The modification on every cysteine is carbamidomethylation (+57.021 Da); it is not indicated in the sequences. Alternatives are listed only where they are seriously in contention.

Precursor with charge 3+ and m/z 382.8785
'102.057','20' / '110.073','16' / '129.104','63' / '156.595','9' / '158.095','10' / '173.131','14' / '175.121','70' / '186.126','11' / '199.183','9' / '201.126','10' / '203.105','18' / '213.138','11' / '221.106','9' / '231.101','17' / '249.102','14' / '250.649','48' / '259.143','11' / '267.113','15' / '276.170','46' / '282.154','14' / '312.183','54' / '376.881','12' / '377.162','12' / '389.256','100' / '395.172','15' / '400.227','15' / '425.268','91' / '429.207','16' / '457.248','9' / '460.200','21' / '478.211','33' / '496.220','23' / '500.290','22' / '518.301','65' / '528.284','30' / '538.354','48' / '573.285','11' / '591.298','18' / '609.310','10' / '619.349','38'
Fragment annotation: immonium E 102.06, y1-17 158.10, internal-VT-28 173.13, y1 175.12, y3-18^2 186.13, internal-VT 201.13, internal-TE-28 203.11, internal-TE 231.10, y4-18^2 250.65, y2-17 259.14, y2 276.17, precursor-18^3 376.88, y3 389.26, internal-KN[Deamidated]GV 400.23, y4-18 500.29, y4 518.30, b6 528.28, y5 619.35
Call: AGKN[Deamidated]GVTEITR
Match confidence: 90%
PTMs: deamidation on N4
Molecular formula: C47H83N15O18
Error: +8.4 ppm
Matched intensity: 52%
Backbone bonds with an ion: 5 of 10
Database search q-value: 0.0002
From protein: 3-oxoacyl-[acyl-carrier-protein] synthase 2 (fabF, A0A2R7ZZI3)
Protein positions: 28-38
Organism: Carnobacterium divergens
Measured neutral mass: 1145.614 Da
Order not shown by the fragments: A1-V6

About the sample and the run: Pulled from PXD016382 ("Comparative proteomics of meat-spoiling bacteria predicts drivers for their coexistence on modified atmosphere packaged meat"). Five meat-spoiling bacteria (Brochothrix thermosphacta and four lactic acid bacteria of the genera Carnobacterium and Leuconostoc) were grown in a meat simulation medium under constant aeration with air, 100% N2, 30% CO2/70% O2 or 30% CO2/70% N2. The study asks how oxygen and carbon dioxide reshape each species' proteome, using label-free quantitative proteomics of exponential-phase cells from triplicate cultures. Experimental condition: material: bacterial cells; medium: meat simulation medium; time: exponential growth phase. Digestion was done with trypsin. Fragmentation: HCD; instrument: Q Exactive HF-X.